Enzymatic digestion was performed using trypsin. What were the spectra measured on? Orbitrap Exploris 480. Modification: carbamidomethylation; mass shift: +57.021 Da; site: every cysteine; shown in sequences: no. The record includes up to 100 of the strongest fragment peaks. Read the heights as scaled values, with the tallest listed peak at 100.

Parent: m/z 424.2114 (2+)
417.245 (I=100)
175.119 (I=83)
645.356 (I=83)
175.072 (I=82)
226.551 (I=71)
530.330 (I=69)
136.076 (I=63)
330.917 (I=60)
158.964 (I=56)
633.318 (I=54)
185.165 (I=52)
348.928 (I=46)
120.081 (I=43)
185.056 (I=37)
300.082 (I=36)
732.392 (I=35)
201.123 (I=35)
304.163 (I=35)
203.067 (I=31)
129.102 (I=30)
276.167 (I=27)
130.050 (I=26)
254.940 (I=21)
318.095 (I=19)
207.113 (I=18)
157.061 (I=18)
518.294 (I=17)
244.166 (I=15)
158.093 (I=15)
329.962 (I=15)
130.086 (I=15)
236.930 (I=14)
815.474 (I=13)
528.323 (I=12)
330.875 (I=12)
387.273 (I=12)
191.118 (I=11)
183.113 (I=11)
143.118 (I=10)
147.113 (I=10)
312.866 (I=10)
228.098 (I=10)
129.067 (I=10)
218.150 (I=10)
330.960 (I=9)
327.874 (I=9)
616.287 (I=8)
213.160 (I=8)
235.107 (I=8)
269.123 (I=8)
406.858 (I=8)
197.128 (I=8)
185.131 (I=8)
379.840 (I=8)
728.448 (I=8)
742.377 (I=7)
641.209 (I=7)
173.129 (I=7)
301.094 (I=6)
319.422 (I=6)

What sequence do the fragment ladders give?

Precursor: m/z 424.2114; charge: 2+; neutral mass: 846.408 Da.

Take water plus a proton (19.018) as the start and read the y series from the C-terminus:
y1 175.119: +156.101 = R
y2 304.163: +129.044 = E
y3 417.245: +113.082 = L/I
y4 530.330: +113.085 = L/I
y5 645.356: +115.026 = D
y6 732.392: +87.036 = S
From the last y ion to the whole peptide (MH+): 115.02 = D

b ladder (N-terminus first), start = proton (1.007):
b2 203.067: +202.060 = a gap that could be A + M, or D + S
b3 318.095: +115.028 = D

matched_peptide = DSDILER; calculated_mass = 846.408 Da. The masses do not tell L from I, so that choice is not read from the ladders.

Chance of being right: 99%
Ion assignments:
y(1)+	175.119
y(2)+	304.163
y(3)+	417.245
y(4)+	530.330
y(5)+	645.356
y(6)+	732.392
b(2)+	203.067
b(3)+	318.095
y(1)-NH3+	158.093
b(2)-H2O+	185.056
b(3)-H2O+	300.082
a(2)+	175.072